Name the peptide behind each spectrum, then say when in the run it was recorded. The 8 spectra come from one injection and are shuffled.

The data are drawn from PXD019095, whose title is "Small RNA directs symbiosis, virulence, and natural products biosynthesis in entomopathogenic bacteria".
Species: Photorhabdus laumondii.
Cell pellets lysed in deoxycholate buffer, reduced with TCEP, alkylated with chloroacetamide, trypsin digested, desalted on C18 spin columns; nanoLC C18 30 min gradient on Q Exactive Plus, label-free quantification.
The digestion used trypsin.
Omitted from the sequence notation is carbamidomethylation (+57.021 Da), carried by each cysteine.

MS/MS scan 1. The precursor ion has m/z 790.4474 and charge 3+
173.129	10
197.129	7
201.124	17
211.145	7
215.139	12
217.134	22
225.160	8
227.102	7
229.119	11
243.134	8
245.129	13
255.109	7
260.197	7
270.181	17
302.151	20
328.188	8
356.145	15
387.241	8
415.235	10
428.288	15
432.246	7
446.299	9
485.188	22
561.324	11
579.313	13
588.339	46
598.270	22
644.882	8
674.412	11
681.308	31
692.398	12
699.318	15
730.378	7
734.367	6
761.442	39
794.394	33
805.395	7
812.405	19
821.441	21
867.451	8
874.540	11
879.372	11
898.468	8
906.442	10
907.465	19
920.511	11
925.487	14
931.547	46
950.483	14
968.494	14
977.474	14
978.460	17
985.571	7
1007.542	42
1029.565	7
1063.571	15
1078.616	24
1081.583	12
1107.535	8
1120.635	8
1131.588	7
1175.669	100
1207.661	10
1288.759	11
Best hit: GVLPEEELTILPFGISIDSVIK
Confidence: 0.99
Close rivals: n/a
Fragment matches: 260.20 y2+ | 446.30 y4+ | 561.32 y5+ | 674.41 y6+ | 761.44 y7+ | 931.55 y9+ | 1078.62 y10+ | 1175.67 y11+ | 588.34 y11++ | 1288.76 y12+ | 644.88 y12++ | 270.18 b3+ | 867.45 b8+ | 968.49 b9+ | 1081.58 b10+ | 428.29 y4-H2O+ | 215.14 y4-NH3++ | 950.48 b9-H2O+ | 1063.57 b10-H2O+ | 211.15 int LP | 217.13 int PF-CO | 227.10 int PE | 229.12 int ID | 243.13 int EL | 245.13 int PF | 302.15 int PFG | 356.15 int PEE | 415.24 int LPFG | 485.19 int PEEE | 598.27 int PEEEL | 699.32 int PEEELT
Probable co-eluting peptide: LSEGEEYAVGQSISVEIFADVK/3 at m/z 790.73, with 201.12 b2+ | 432.25 y4+ | 579.31 y5+ | 692.40 y6+ | 821.44 y7+ | 879.37 b8+ | 920.51 y8+ | 1007.54 y9+ | 1120.64 y10+ | 1207.66 y11+
Recorded at 83.0 min

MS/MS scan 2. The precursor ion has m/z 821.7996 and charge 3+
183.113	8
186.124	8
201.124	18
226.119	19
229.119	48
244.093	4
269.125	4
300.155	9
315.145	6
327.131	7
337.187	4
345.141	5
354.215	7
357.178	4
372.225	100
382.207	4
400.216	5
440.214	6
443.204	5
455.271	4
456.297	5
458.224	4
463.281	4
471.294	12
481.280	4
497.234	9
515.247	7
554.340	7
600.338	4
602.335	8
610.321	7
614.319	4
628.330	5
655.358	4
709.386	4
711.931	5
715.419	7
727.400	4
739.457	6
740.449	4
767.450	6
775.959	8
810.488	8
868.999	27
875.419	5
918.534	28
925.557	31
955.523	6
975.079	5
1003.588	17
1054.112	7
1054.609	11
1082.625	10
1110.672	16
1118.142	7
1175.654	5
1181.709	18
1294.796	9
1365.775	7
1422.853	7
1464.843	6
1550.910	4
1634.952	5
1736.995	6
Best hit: LDAGTGIVWQQLAGKPIIMVPQK
Confidence: 0.99
Close rivals: n/a
Fragment matches: 372.23 y3+ | 471.29 y4+ | 602.34 y5+ | 715.42 y6+ | 925.56 y8+ | 463.28 y8++ | 1110.67 y10+ | 1181.71 y11+ | 1294.80 y12+ | 1422.85 y13+ | 711.93 y13++ | 1550.91 y14+ | 775.96 y14++ | 1737.00 y15+ | 869.00 y15++ | 918.53 y16++ | 975.08 y17++ | 1003.59 y18++ | 1054.11 y19++ | 1082.63 y20++ | 1118.14 y21++ | 1175.65 y22++ | 229.12 b2+ | 300.16 b3+ | 357.18 b4+ | 458.22 b5+ | 515.25 b6+ | 628.33 b7+ | 727.40 b8+ | 354.22 y3-H2O+ | 767.45 y14-NH3++ | 440.21 b5-H2O+ | 497.23 b6-H2O+ | 610.32 b7-H2O+ | 709.39 b8-H2O+ | 201.12 a2+ | 600.34 a7+ | 186.12 int GK | 226.12 int PQ | 244.09 int DAG | 315.15 int WQ | 345.14 int DAGT | 443.20 int WQQ | 455.27 int PIIM | 554.34 int PIIMV | 1054.61 y19++ isotope
Recorded at 65.6 min

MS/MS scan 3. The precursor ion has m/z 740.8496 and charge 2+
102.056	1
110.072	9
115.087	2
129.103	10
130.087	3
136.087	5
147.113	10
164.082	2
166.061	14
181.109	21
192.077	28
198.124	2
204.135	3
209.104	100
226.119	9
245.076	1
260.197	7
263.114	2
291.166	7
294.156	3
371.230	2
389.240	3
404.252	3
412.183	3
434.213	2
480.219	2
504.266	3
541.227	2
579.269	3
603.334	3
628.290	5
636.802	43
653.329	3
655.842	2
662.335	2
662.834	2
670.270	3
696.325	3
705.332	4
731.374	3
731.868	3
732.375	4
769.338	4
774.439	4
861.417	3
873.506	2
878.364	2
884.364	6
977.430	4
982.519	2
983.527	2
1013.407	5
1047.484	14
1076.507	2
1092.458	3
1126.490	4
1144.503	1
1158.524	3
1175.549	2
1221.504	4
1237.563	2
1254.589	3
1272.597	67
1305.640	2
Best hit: AHPQGEEEVDELK
Confidence: 0.99
Close rivals: n/a
Fragment matches: 147.11 y1+ | 260.20 y2+ | 389.24 y3+ | 504.27 y4+ | 603.33 y5+ | 732.38 y6+ | 861.42 y7+ | 1047.48 y9+ | 1175.55 y10+ | 1272.60 y11+ | 636.80 y11++ | 705.33 y12++ | 209.10 b2+ | 434.21 b4+ | 878.36 b8+ | 977.43 b9+ | 1092.46 b10+ | 1221.50 b11+ | 129.10 y1-H2O+ | 130.09 y1-NH3+ | 371.23 y3-H2O+ | 1158.52 y10-NH3+ | 579.27 y10-H2O++ | 1254.59 y11-H2O+ | 628.29 y11-NH3++ | 696.33 y12-H2O++ | 480.22 b9-H2O++ | 181.11 a2+ | 198.12 int PQ-CO | 226.12 int PQ | 245.08 int DE | 412.18 int PQGE | 541.23 int PQGEE | 670.27 int PQGEEE | 102.06 imm E | 110.07 imm H
Recorded at 17.9 min

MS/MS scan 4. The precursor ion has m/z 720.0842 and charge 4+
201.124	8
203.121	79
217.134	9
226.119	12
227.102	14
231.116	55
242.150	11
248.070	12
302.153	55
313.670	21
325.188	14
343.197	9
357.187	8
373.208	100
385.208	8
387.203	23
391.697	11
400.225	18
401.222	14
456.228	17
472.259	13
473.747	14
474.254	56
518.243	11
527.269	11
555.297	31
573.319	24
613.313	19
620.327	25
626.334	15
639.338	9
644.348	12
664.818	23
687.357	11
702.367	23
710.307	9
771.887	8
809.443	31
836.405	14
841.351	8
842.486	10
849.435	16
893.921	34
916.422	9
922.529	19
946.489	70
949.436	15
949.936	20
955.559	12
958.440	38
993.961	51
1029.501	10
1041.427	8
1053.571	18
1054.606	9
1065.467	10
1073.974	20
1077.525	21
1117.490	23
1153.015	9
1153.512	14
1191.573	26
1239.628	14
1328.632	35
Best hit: VMAVATASCAEDETIHNMPFEVTPEK
Confidence: 0.99
Close rivals: n/a
Fragment matches: 373.21 y3+ | 474.25 y4+ | 702.37 y6+ | 849.44 y7+ | 946.49 y8+ | 473.75 y8++ | 1077.53 y9+ | 1191.57 y10+ | 1328.63 y11+ | 664.82 y11++ | 771.89 y13++ | 836.41 y14++ | 893.92 y15++ | 958.44 y16++ | 993.96 y17++ | 1073.97 y18++ | 1117.49 y19++ | 231.12 b2+ | 302.15 b3+ | 401.22 b4+ | 472.26 b5+ | 644.35 b7+ | 949.44 y16-H2O++ | 949.94 y16-NH3++ | 1065.47 y18-NH3++ | 555.30 b6-H2O+ | 626.33 b7-H2O+ | 203.12 a2+ | 201.12 int VT | 227.10 int PE | 242.15 int AVA | 248.07 int SC | 343.20 int AVAT
Recorded at 50.5 min

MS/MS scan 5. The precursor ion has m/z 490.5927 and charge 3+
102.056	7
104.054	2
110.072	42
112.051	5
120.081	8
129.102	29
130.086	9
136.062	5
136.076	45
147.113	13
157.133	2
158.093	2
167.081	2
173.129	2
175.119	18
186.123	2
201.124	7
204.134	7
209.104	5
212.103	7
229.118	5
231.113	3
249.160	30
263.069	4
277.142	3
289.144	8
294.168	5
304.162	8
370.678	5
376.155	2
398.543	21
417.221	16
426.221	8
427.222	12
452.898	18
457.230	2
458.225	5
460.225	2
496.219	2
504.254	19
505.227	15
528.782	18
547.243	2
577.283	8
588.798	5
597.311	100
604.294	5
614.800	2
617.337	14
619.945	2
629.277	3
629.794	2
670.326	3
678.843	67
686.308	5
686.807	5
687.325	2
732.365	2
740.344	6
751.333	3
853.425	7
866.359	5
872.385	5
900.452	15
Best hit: IYHRPADLSGGQR
Confidence: 0.99
Close rivals: n/a
Fragment matches: 175.12 y1+ | 417.22 y4+ | 504.25 y5+ | 617.34 y6+ | 732.37 y7+ | 900.45 y9+ | 528.78 y10++ | 597.31 y11++ | 398.54 y11+++ | 678.84 y12++ | 452.90 y12+++ | 853.43 b7+ | 427.22 b7++ | 158.09 y1-NH3+ | 588.80 y11-NH3++ | 670.33 y12-NH3++ | 249.16 a2+ | 173.13 int LS-CO | 201.12 int LS | 229.12 int DL | 294.17 int HR | 457.23 int YHR | 110.07 imm H | 136.08 imm Y
Recorded at 13.4 min

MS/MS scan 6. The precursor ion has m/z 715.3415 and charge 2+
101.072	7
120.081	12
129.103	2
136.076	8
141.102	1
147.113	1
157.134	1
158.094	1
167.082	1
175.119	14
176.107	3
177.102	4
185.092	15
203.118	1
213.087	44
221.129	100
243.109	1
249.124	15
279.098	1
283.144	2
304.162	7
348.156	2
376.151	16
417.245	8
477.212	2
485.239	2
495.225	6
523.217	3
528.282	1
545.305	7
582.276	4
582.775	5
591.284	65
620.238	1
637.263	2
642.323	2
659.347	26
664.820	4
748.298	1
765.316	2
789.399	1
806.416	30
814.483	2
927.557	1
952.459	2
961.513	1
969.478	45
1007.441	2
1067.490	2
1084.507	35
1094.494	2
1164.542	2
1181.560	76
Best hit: TFPDYFNQLER
Confidence: 0.99
Close rivals: n/a
Fragment matches: 175.12 y1+ | 304.16 y2+ | 417.25 y3+ | 545.31 y4+ | 659.35 y5+ | 806.42 y6+ | 969.48 y7+ | 485.24 y7++ | 1084.51 y8+ | 1181.56 y9+ | 591.28 y9++ | 664.82 y10++ | 249.12 b2+ | 158.09 y1-NH3+ | 528.28 y4-NH3+ | 642.32 y5-NH3+ | 952.46 y7-NH3+ | 1164.54 y9-NH3+ | 582.28 y9-H2O++ | 582.78 y9-NH3++ | 221.13 a2+ | 185.09 int PD-CO | 213.09 int PD | 243.11 int NQ | 279.10 int DY | 376.15 int PDY | 523.22 int FPDY | 637.26 int PDYFN | 765.32 int PDYFNQ | 101.07 imm Q | 120.08 imm F | 136.08 imm Y
Recorded at 51.9 min

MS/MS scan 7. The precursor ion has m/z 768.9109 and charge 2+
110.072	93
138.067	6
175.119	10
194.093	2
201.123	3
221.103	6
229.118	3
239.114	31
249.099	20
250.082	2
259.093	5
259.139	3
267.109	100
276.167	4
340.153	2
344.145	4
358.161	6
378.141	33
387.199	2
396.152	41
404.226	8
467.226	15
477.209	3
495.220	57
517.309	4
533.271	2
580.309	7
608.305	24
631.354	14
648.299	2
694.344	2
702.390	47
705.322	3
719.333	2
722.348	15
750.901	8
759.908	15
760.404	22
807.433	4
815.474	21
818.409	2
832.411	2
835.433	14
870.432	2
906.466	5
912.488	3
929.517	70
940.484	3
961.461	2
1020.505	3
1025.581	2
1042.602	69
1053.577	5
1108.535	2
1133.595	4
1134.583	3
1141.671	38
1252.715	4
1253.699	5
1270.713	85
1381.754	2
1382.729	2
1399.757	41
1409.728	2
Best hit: HEEVINIANIQTR
Confidence: 0.99
Close rivals: n/a
Fragment matches: 175.12 y1+ | 276.17 y2+ | 404.23 y3+ | 517.31 y4+ | 631.35 y5+ | 702.39 y6+ | 815.47 y7+ | 929.52 y8+ | 1042.60 y9+ | 1141.67 y10+ | 1270.71 y11+ | 1399.76 y12+ | 267.11 b2+ | 396.15 b3+ | 495.22 b4+ | 608.31 b5+ | 722.35 b6+ | 835.43 b7+ | 906.47 b8+ | 1020.51 b9+ | 1133.60 b10+ | 259.14 y2-NH3+ | 387.20 y3-NH3+ | 912.49 y8-NH3+ | 1025.58 y9-NH3+ | 1381.75 y12-H2O+ | 1382.73 y12-NH3+ | 249.10 b2-H2O+ | 378.14 b3-H2O+ | 477.21 b4-H2O+ | 705.32 b6-NH3+ | 818.41 b7-NH3+ | 239.11 a2+ | 467.23 a4+ | 580.31 a5+ | 694.34 a6+ | 807.43 a7+ | 759.91 p-H2O++ | 760.40 p-NH3++ | 201.12 int EV-CO | 229.12 int EV | 259.09 int EE | 340.15 int EEV-H2O | 358.16 int EEV | 110.07 imm H | 1134.58 b10+ isotope
Recorded at 33.9 min

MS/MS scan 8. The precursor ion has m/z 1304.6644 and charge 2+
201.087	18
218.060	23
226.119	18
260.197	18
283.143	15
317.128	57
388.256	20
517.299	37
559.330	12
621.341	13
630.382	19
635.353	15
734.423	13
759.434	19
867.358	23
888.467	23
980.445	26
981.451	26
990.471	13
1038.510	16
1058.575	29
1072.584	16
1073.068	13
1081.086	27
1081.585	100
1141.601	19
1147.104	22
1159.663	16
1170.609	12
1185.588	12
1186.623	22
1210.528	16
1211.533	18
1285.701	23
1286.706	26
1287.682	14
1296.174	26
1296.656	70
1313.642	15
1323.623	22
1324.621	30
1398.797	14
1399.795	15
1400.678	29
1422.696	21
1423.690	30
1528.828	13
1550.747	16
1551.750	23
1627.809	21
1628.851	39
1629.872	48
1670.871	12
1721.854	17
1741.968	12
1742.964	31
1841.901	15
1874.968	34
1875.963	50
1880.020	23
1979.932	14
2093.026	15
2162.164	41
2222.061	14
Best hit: GCVMPANHLTEIVQGIEEIEQLK
Confidence: 0.99
Close rivals: n/a
Fragment matches: 260.20 y2+ | 388.26 y3+ | 517.30 y4+ | 630.38 y5+ | 759.43 y6+ | 888.47 y7+ | 1058.58 y9+ | 1186.62 y10+ | 1285.70 y11+ | 1398.80 y12+ | 1741.97 y15+ | 1081.09 y19++ | 218.06 b2+ | 317.13 b3+ | 867.36 b8+ | 980.45 b9+ | 1210.53 b11+ | 1323.62 b12+ | 1422.70 b13+ | 1550.75 b14+ | 981.45 b18-NH3++ | 283.14 int PAN | 1211.53 b11+ isotope | 1286.71 y11+ isotope | 1324.62 b12+ isotope | 1399.80 y12+ isotope | 1423.69 b13+ isotope | 1551.75 b14+ isotope
Recorded at 75.3 min